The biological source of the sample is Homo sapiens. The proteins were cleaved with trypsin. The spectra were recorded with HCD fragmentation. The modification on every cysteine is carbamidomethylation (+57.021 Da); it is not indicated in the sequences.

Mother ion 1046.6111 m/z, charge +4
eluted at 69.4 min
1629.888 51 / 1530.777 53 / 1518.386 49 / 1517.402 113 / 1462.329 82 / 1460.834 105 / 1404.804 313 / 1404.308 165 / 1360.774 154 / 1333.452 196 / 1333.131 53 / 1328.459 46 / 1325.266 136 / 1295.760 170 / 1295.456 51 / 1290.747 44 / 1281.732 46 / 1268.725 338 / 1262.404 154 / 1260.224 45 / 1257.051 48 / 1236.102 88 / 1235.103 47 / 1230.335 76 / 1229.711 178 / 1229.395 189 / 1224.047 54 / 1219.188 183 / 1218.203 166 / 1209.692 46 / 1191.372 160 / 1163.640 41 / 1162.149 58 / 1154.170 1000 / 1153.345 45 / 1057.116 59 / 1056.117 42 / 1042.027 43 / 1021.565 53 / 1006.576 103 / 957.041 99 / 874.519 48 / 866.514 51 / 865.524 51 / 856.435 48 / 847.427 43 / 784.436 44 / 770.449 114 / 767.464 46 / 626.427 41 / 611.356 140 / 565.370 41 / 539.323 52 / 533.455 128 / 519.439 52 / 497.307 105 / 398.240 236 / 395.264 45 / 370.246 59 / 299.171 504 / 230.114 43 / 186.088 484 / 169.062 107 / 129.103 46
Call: GQLVVNPEALKILSAITQPVVVVAIVGLYRTGKSYLMNK isolated at M+1, probability 0.90
Monoisotopic mass: 4181.4014 Da; Bond coverage: 18 of 38; From protein: Guanylate-binding protein 2 (GBP2, P32456); Residues: 19-57; Organism: Homo sapiens
Marked peaks: 1629.888 y14, 957.041 y17++, 1006.576 y18++, 1056.117 y19++, 1154.170 y21++, 1218.203 y22++, 1268.725 y23++, 1325.266 y24++, 1360.774 y25++, 1404.308 y26++, 1460.834 y27++, 1517.402 y28++, 1191.372 y33+++, 1229.395 y34+++, 1262.404 y35+++, 1333.131 y37+++, 186.088 b2, 299.171 b3, 398.240 b4, 497.307 b5, 611.356 b6, 1021.565 b10, 767.464 b15++, 874.519 b17++, 129.103 y1-H2O, 1209.692 y22-NH3++, 1260.224 y23-NH3++, 169.062 b2-NH3, 865.524 b17-H2O++, 370.246 a4, 230.114 int(TQ), 395.264 int(PVVV), 539.323 int(PEALK), 565.370 int(PVVVVA), 1404.804 y26++ isotope